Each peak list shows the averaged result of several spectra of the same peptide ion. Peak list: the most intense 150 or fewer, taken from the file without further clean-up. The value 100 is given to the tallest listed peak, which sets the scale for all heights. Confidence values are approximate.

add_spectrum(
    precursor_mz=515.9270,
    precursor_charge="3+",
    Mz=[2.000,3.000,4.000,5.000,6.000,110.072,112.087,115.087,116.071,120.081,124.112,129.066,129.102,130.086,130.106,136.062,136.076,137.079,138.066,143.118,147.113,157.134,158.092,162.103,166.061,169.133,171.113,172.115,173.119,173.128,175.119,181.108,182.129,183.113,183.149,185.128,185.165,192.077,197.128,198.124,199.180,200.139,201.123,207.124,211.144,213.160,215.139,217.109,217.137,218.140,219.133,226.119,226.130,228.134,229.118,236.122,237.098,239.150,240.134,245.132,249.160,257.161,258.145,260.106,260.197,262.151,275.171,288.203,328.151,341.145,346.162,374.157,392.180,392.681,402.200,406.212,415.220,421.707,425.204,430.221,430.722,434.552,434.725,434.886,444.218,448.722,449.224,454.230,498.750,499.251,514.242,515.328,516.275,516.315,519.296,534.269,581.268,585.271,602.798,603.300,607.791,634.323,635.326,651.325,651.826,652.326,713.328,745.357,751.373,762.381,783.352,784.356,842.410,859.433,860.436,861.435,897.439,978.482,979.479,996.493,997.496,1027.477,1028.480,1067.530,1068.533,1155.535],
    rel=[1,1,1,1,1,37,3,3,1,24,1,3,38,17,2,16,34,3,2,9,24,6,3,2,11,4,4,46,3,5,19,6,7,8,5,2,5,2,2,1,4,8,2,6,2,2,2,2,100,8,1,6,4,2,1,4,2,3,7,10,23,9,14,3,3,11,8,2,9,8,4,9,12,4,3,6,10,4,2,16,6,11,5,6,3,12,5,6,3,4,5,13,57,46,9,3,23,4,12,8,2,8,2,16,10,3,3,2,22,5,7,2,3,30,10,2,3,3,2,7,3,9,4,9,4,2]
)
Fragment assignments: a2 at 217.137; y1-H2O at 129.102; imm H at 110.072; y7 at 859.433; y1 at 147.113; y1-NH3 at 130.086; y11++ at 651.325; y7++ at 430.221; y2-NH3 at 258.145; y10++ at 602.798; y11+++ at 434.552; y7 isotope at 860.436; b2 at 245.132; y11++ isotope at 651.826; b9 at 1027.477; y2-H2O at 257.161; y9 at 1067.530; y4 at 519.296; y5 at 634.323; int(PQD) at 341.145; a2 isotope at 218.140; y10++ isotope at 603.300; y2 at 275.171; y8 at 996.493; int(PQDL) at 454.230; y3 at 406.212; y11+++ isotope at 434.886; y7++ isotope at 430.722; int(PQ) at 226.119; b9++ at 514.242; y6 at 762.381; int(LP-CO) at 183.149; b9 isotope at 1028.480; int(PQDLM) at 585.271; int(HAH) at 346.162; y9 isotope at 1068.533; y7-NH3++ at 421.707; y8++ isotope at 499.251; y8-H2O at 978.482; y9++ at 534.269; y8 isotope at 997.496; y8++ at 498.750; y11++ 2nd isotope at 652.326; int(PQDLMQ) at 713.328; y7-NH3 at 842.410; y10+++ at 402.200; int(MQ) at 260.106; y6-NH3 at 745.357; y7 2nd isotope at 861.435; int(DL-CO) at 201.123; y1-H2O isotope at 130.106; int(LP) at 211.144; y8-H2O isotope at 979.479; y5 isotope at 635.326; int(DL) at 229.118; int(PQ-CO) at 198.124
Best hit: MLPHAHPQDLMQK, probability 0.99
Mods: none; Formula: C67H108N20O18S2; Theoretical neutral mass: 1544.7592 Da; Cleavages seen: 11 of 12; Organism: Escherichia coli

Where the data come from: The sample was taken from Escherichia coli. Acquired with HCD fragmentation.